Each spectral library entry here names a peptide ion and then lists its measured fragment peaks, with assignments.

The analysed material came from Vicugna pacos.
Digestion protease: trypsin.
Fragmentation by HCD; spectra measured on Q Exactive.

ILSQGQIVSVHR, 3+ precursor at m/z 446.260
(101.071 19) <immonium Q>
(102.055 23)
(104.016 7)
(105.066 21)
(110.071 89) <immonium H>
(112.087 15) <immonium R-17>
(115.087 12)
(116.071 15)
(120.081 44)
(127.086 29)
(128.070 9)
(129.066 10)
(129.102 47)
(130.086 10)
(136.075 48)
(147.112 15)
(149.023 32)
(149.044 22)
(158.092 22) <y1-17>
(159.112 30)
(166.061 7)
(167.055 33)
(167.093 6)
(169.133 10)
(171.076 6)
(171.112 6)
(173.128 11)
(175.118 100) <y1>
(181.060 11)
(186.087 11)
(187.107 8)
(187.144 8)
(195.088 13)
(197.128 8)
(199.071 8)
(199.180 32) <a2>
(201.123 10)
(202.106 9)
(215.139 11)
(216.097 19)
(225.042 15)
(227.175 10) <b2>
(244.165 11)
(249.068 7)
(251.149 11)
(252.145 7)
(254.162 9)
(255.144 8)
(267.109 6)
(272.171 14)
(273.117 6) <internal SQG>
(295.149 8) <y2-17>
(312.179 12) <y2>
(341.016 10)
(342.992 8)
(359.027 76)
(359.203 32)
(361.025 20)
(429.245 17)
(458.271 7)
(498.277 26) <y4>
(597.345 20) <y5>
(710.430 11) <y6>
(895.509 10) <y8>
Assignment confidence: 0.99

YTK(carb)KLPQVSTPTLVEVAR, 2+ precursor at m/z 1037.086
(155.200 2)
(155.311 2)
(168.065 2)
(173.092 3)
(175.119 13) <y1>
(187.071 2)
(198.123 2) <internal PQ-28>
(201.123 2)
(204.086 2)
(212.137 2)
(226.118 9) <internal PQ>
(237.122 6) <a2>
(238.118 2)
(244.165 3)
(247.107 7) <b2-18>
(254.159 2)
(257.196 3)
(265.117 6) <b2>
(283.145 2)
(283.176 16)
(284.124 2)
(300.204 6) <internal K(carb)K>
(325.187 6) <internal PQV>
(345.225 6) <y3>
(375.202 3)
(390.090 2)
(391.195 2)
(401.180 4)
(414.233 3)
(418.208 10) <b3-18>
(419.204 3)
(421.472 2)
(436.220 3) <b3>
(474.264 2) <y4>
(503.294 2)
(521.307 3)
(564.310 2) <b4>
(602.290 4)
(616.380 7)
(634.391 12)
(642.359 4)
(659.385 3) <b5-18>
(660.374 11) <b5-17>
(666.072 2)
(677.402 4) <b5>
(678.394 3)
(679.333 2)
(865.277 2)
(884.531 11) <y8>
(885.516 4)
(985.557 3) <y9>
(1072.599 11) <y10>
(1171.655 7) <y11>
(1173.655 2)
(1299.735 2) <y12>
(1352.750 3)
(1353.728 3)
(1354.758 3)
(1378.740 2)
(1396.778 100) <y13>
(1397.121 3)
(1509.853 16) <y14>
(1637.956 2) <y15>
(1713.823 2)
Assignment confidence: 0.90

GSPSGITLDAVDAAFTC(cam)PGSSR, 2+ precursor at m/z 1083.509
(157.097 20) <internal SP-28>
(158.092 18) <y1-17>
(167.081 21) <internal SP-18>
(175.119 100) <y1>
(183.149 17)
(185.092 38) <internal SP>
(195.076 14)
(199.107 50)
(201.123 16)
(211.143 14)
(213.087 39)
(224.102 44) <b3-18>
(226.118 18)
(226.154 28)
(227.102 91)
(242.113 54) <b3>
(244.092 16)
(252.134 26)
(254.150 15)
(259.140 34)
(269.161 32)
(273.118 20)
(283.140 14)
(284.123 14)
(298.139 74)
(303.213 23)
(311.135 16) <b4-18>
(327.202 60)
(355.197 37) <internal PSGI>
(365.219 19)
(368.154 18) <b5-18>
(383.232 14)
(386.166 18) <b5>
(411.222 17)
(438.236 23)
(456.247 15) <internal PSGIT>
(481.240 26) <b6-18>
(486.231 39) <y5-17>
(503.257 77) <y5>
(524.235 16)
(546.298 14)
(572.280 19)
(602.286 21)
(663.284 33) <y6>
(675.343 24)
(682.390 21)
(764.342 30)
(911.402 35) <y8>
(950.461 22)
(976.451 21)
(982.437 38) <y9>
(1053.476 95) <y10>
(1122.558 17)
(1168.502 71) <y11>
(1267.553 45)
(1268.581 26)
(1338.608 59) <y13>
(1339.590 43)
(1340.611 19)
(1396.753 20)
(1397.786 25)
(1453.629 51) <y14>
(1566.718 33) <y15>
(1667.767 53) <y16>
Assignment confidence: 0.99

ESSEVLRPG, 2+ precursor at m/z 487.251
(70.029 5)
(70.066 100) <immonium P>
(72.081 68) <immonium V>
(74.060 23)
(84.045 51) <immonium E-18>
(84.081 48)
(86.097 73) <immonium L/I>
(98.060 6)
(101.071 11)
(102.055 60) <a1>
(110.071 34)
(112.087 16) <immonium R-17>
(115.086 10)
(116.070 7)
(120.081 95)
(126.055 18)
(127.086 23)
(129.066 7)
(129.102 31)
(130.086 9)
(136.075 69)
(140.070 18)
(141.065 6)
(143.118 5)
(147.112 7)
(153.065 5)
(154.049 5)
(157.108 7)
(158.092 8)
(159.076 6)
(169.133 6)
(171.076 20)
(173.092 35) <y2>
(173.127 6)
(175.119 29)
(177.101 7)
(181.060 12)
(183.112 6)
(185.091 8)
(187.071 5)
(187.143 7)
(189.086 22) <a2>
(199.071 23) <b2-18>
(201.123 6)
(217.082 22) <b2>
(217.117 9)
(226.118 8)
(253.165 17)
(255.145 11)
(268.091 5)
(270.191 7)
(276.132 6)
(312.166 5) <y3-17>
(329.192 15) <y3>
(343.208 14)
(369.260 6) <internal VLR>
(379.124 6)
(442.276 31) <y4>
(458.234 7)
(474.183 7)
(541.344 22) <y5>
(630.282 10)
(701.320 10)
(757.419 7) <y7>
Assignment confidence: 0.99